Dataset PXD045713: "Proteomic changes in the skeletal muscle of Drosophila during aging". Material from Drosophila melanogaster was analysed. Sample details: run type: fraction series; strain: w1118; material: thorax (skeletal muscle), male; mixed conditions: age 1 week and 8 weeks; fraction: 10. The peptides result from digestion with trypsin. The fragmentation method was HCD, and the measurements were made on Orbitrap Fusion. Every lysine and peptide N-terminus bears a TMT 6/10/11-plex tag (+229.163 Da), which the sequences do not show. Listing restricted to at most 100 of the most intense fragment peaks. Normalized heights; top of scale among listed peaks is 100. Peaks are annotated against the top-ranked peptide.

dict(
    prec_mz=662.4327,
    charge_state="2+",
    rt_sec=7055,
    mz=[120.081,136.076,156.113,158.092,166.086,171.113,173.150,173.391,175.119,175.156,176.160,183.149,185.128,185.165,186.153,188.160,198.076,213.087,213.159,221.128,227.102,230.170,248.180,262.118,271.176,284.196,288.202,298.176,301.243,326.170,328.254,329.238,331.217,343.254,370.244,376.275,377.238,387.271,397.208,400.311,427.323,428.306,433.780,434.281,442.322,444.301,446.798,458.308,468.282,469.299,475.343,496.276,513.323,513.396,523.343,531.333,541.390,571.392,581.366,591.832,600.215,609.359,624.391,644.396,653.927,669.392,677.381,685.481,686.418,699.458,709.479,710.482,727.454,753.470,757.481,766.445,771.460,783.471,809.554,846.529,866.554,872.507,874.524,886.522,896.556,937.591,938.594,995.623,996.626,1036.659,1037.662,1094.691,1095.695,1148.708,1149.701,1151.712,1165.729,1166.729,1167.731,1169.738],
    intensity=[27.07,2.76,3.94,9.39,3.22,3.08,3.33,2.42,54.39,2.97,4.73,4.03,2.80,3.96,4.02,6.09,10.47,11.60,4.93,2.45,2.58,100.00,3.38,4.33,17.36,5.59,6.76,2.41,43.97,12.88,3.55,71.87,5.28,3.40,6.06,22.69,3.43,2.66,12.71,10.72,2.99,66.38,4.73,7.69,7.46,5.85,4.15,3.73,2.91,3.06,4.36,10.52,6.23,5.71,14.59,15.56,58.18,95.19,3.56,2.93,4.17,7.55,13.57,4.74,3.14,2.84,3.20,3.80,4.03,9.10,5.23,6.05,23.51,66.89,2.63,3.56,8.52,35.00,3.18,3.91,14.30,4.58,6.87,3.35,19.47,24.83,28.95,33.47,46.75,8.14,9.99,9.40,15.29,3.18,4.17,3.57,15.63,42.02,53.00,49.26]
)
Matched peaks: 175.119 = y1 +R, 288.202 = y2 +L, 387.271 = y3 +V, 458.308 = y4 +A, 571.392 = y5 +L, 686.418 = y6 +D, 783.471 = y7 +P, 896.556 = y8 +L, 995.623 = y9 +V, 329.238 = b1 +V, 428.306 = b2 +V, 541.390 = b3 +L, 753.470 = b5 +PD, 866.554 = b6 +L, 937.591 = b7 +A, 1036.659 = b8 +V, 158.092 = y1-NH3, 271.176 = y2-NH3, 370.244 = y3-NH3, 669.392 = y6-NH3, 766.445 = y7-NH3, 301.243 = a1, 400.311 = a2, 513.396 = a3, 171.113 = AV internal, 185.128 = LA internal, 185.165 = VL-CO internal, 213.087 = PD internal, 213.159 = VL internal, 284.196 = LAV internal, 326.170 = LPD internal, 397.208 = PDLA internal, 496.276 = PDLAV internal, 609.359 = PDLAVL internal, 230.170 = cleaved tag, 938.594 = b7 13C, 1037.662 = b8 13C
Best match: VVLPDLAVLR
Assignment confidence: 99%
Close rivals: n/a
Modified residues: only the fixed ones
Elemental formula: C59[13C]4H111N14[15N]O15
Mass error: +1.5 ppm
Bonds covered: 9 of 9
Protein match: 1-phosphatidylinositol 4,5-bisphosphate phosphodiesterase (norpA, P13217)
Taxon: Drosophila melanogaster
Neutral mass: 1322.851 Da